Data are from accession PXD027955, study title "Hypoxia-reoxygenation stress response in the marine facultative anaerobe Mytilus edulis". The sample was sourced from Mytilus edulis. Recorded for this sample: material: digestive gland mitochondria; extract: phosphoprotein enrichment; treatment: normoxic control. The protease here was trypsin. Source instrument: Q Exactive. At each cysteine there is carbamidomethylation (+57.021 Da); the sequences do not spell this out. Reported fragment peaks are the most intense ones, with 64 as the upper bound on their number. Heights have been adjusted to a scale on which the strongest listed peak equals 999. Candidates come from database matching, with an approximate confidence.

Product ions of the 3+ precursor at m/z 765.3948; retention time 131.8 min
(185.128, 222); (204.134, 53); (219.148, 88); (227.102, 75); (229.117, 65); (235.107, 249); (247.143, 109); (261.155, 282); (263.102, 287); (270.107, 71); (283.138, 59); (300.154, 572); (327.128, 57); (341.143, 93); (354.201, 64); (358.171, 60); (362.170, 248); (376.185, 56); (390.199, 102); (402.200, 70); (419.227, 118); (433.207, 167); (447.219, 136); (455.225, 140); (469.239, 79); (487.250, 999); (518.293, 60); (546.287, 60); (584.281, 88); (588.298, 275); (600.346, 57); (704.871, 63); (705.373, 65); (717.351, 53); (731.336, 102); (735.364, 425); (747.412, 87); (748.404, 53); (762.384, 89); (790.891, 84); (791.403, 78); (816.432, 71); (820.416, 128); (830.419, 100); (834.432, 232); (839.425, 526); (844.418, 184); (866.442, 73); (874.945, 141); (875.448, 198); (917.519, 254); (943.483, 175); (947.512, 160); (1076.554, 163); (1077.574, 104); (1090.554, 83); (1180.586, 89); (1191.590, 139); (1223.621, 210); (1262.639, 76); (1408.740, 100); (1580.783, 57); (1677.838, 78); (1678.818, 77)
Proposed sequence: ALDFVAPGN(deam)GKFELVFTPEGGK
Match confidence: 98%
PTMs: deamidation on N9 | Formula: C107H160N24O32 | Calculated monoisotopic mass: 2293.1630 Da | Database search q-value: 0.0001 | Organism: Mytilus edulis | Observed mass: 2293.163 Da | Order not shown by the fragments: A1-L2, G10-K11, G21-K22
Peak assignments:
(185.128, 222) b2; (204.134, 53) y2; (219.148, 88) int FV-CO; (227.102, 75) int PE; (229.117, 65) int LD; (235.107, 249) int DF-CO; (247.143, 109) int FV; (261.155, 282) y3; (263.102, 287) int DF; (270.107, 71) int PGN(deam); (283.138, 59) n/a; (300.154, 572) b3; (327.128, 57) int PGN(deam)G; (341.143, 93) int APGN(deam); (354.201, 64) n/a; (358.171, 60) int GN(deam)GK; (362.170, 248) int DFV; (376.185, 56) int LDF; (390.199, 102) y4; (402.200, 70) n/a; (419.227, 118) a4; (433.207, 167) int DFVA; (447.219, 136) b4; (455.225, 140) int PGN(deam)GK; (469.239, 79) y5-H2O; (487.250, 999) y5; (518.293, 60) a5; (546.287, 60) b5; (584.281, 88) n/a; (588.298, 275) y6; (600.346, 57) n/a; (704.871, 63) y13++; (705.373, 65) y13++ 13C; (717.351, 53) y7-H2O; (731.336, 102) n/a; (735.364, 425) y7; (747.412, 87) n/a; (748.404, 53) n/a; (762.384, 89) y14++; (790.891, 84) y15++; (791.403, 78) n/a; (816.432, 71) y8-H2O; (820.416, 128) n/a; (830.419, 100) y16-H2O++; (834.432, 232) y8; (839.425, 526) y16++; (844.418, 184) n/a; (866.442, 73) y17-NH3++; (874.945, 141) y17++; (875.448, 198) y17++ 13C; (917.519, 254) n/a; (943.483, 175) n/a; (947.512, 160) y9; (1076.554, 163) y10; (1077.574, 104) n/a; (1090.554, 83) n/a; (1180.586, 89) n/a; (1191.590, 139) n/a; (1223.621, 210) y11; (1262.639, 76) n/a; (1408.740, 100) y13; (1580.783, 57) y15; (1677.838, 78) y16; (1678.818, 77) n/a